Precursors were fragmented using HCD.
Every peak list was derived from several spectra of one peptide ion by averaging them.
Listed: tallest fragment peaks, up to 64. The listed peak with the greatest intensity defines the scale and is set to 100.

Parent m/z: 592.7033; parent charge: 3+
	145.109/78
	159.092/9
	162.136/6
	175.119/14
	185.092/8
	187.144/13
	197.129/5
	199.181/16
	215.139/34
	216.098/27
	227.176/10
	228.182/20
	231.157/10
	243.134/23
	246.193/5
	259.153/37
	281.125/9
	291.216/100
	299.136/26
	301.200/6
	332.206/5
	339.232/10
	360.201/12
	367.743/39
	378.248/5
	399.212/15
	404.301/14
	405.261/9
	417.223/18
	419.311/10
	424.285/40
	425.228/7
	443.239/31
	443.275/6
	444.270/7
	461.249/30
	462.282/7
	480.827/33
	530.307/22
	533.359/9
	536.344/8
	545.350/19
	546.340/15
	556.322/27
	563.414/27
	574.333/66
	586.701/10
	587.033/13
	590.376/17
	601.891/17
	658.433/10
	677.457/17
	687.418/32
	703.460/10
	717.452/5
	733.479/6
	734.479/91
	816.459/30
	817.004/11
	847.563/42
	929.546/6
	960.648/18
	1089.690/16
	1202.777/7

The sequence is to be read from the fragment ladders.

For precursor m/z 592.7033 and charge 3+: neutral mass 1775.088 Da.

The y ladder begins at 19.018 (water plus a proton) and is read from the C-terminus:
y1 291.216: +272.198 = K(+144.10)
y2 563.414: +272.198 = K(+144.10)
y3 677.457: +114.043 = N
y4 734.479: +57.022 = G
y5 847.563: +113.084 = L/I
y6 960.648: +113.085 = L/I
y7 1089.690: +129.042 = E
y8 1202.777: +113.087 = L/I
Subtracting the last y ion from MH+: 573.32 = a gap that this step does not resolve

b series, reading in from the N-terminus, initial value a proton (1.007):
b1 259.153: +258.146 = N with the terminal +144.10
b2 360.201: +101.048 = T
b3 461.249: +101.048 = T
b4 574.333: +113.084 = L/I
b5 687.418: +113.085 = L/I
b6 816.459: +129.041 = E
b7 929.546: +113.087 = L/I

Peptide match [iTRAQ4plex]-NTTLIELLGNK[iTRAQ4plex]K[iTRAQ4plex]; calc. mass 1775.088 Da. The masses do not tell L from I, so that choice is not read from the ladders.

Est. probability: 99%
Fragment matches:
m/z 291.216: y1
m/z 563.414: y2
m/z 677.457: y3
m/z 339.232: y3++
m/z 734.479: y4
m/z 367.743: y4++
m/z 847.563: y5
m/z 424.285: y5++
m/z 960.648: y6
m/z 480.827: y6++
m/z 1089.690: y7
m/z 545.350: y7++
m/z 1202.777: y8
m/z 601.891: y8++
m/z 658.433: y9++
m/z 259.153: b1
m/z 360.201: b2
m/z 461.249: b3
m/z 574.333: b4
m/z 687.418: b5
m/z 816.459: b6
m/z 929.546: b7
m/z 717.452: y4-NH3
m/z 536.344: y7-H2O++
m/z 443.239: b3-H2O
m/z 556.322: b4-H2O
m/z 231.157: a1
m/z 332.206: a2
m/z 546.340: a4
m/z 586.701: p-H2O+++
m/z 587.033: p-NH3+++
m/z 187.144: internal TL-CO
m/z 197.129: internal TL-H2O
m/z 199.181: internal LI-CO
m/z 215.139: internal TL
m/z 227.176: internal LI
m/z 243.134: internal IE
m/z 444.270: internal GNK[iTRAQ4plex]
m/z 145.109: tag ion